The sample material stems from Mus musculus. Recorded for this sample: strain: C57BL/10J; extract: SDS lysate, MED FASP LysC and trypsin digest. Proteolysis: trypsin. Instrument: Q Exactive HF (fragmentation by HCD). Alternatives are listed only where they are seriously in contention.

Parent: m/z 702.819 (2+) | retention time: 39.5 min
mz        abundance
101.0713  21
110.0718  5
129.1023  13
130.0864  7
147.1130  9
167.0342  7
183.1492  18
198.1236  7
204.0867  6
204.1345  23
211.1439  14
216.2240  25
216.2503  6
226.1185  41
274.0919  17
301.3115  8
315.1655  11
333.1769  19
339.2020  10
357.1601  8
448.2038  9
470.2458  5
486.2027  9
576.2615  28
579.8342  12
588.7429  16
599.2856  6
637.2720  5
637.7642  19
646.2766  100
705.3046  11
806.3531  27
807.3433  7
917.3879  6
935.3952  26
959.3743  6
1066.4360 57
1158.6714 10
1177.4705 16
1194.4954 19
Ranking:
1. LPQMETEGADEGK: 0.99
Mods: none
Chemical formula: C57H93N15O24S
Monoisotopic mass: 1403.6239 Da
Intensity explained: 84%
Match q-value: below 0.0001
Protein: E3 ubiquitin-protein ligase UBR4 (Ubr4, A2AN08)
Position in protein: 2594-2606
Species: Mus musculus
Interpreted peaks: 147.1130 is y1, 204.1345 is y2, 333.1769 is y3, 448.2038 is y4, 576.2615 is y6, 705.3046 is y7, 806.3531 is y8, 935.3952 is y9, 1066.4360 is y10, 1194.4954 is y11, 646.2766 is y12^2, 211.1439 is b2, 339.2020 is b3, 470.2458 is b4, 599.2856 is b5, 129.1023 is y1-H2O, 130.0864 is y1-NH3, 315.1655 is y3-H2O, 917.3879 is y9-H2O, 1177.4705 is y11-NH3, 588.7429 is y11-H2O^2, 637.2720 is y12-H2O^2, 637.7642 is y12-NH3^2, 183.1492 is a2, 198.1236 is int PQ-CO, 226.1185 is int PQ, 357.1601 is int PQM, 486.2027 is int PQME, 101.0713 is Q immonium